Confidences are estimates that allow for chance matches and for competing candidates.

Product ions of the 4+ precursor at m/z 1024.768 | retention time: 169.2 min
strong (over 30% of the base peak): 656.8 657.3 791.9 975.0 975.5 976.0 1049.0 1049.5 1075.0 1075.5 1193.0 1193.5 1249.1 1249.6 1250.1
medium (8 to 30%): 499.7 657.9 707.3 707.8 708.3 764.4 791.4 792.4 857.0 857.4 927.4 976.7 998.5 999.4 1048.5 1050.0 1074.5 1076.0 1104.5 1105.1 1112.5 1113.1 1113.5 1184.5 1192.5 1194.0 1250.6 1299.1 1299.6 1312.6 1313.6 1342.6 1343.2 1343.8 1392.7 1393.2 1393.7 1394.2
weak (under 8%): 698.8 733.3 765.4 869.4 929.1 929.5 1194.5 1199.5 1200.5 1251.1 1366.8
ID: [+304.2071]-EMAQYASNITSVLC[+57.0215]QFPSQQIANILDSHAATLNR
Conf.: 90%
Alternative assignments: none
Mods: a TMTpro tag on the N-terminus and carbamidomethylation on C14; Theoretical neutral mass: 4095.0478 Da; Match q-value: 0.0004; Protein match: Acetyl-CoA carboxylase 1 (ACACA, Q13085); Location: 921-954; Species: Homo sapiens
Annotated peaks: 764.4 (b4), 869.4 (y8), 927.4 (b5), 929.1 (y25 3+), 975.5 (y18 2+), 998.5 (b6), 999.4 (b6 iso1), 1049.0 (y19 2+), 1113.1 (y20 2+), 1193.0 (y21 2+), 1199.5 (b8), 1200.5 (b8 iso1), 1249.6 (y22 2+), 1299.1 (y23 2+), 1312.6 (b9), 1313.6 (b9 iso1), 1393.2 (y25 2+)

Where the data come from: The biological material was derived from Homo sapiens. Conditions of this sample: strain: Ramos; material: cells; extract: streptavidin enrichment of probe-labelled proteins (protein-directed ABPP); method: TMT multiplex, MS3, Orbitrap; multiplexed conditions: DMSO or competitors FWG-1A, FWG-1B, FWG-2A, FWG-2B (50 µM, 3 h) followed by alkyne probes FWG-3A, FWG-3B, FWG-4A, FWG-4B (10 µM, 1 h); fraction: 10. The digestion used trypsin. MS/MS fragmentation: CID. MS2 resolution: low (0.5 m/z tolerance).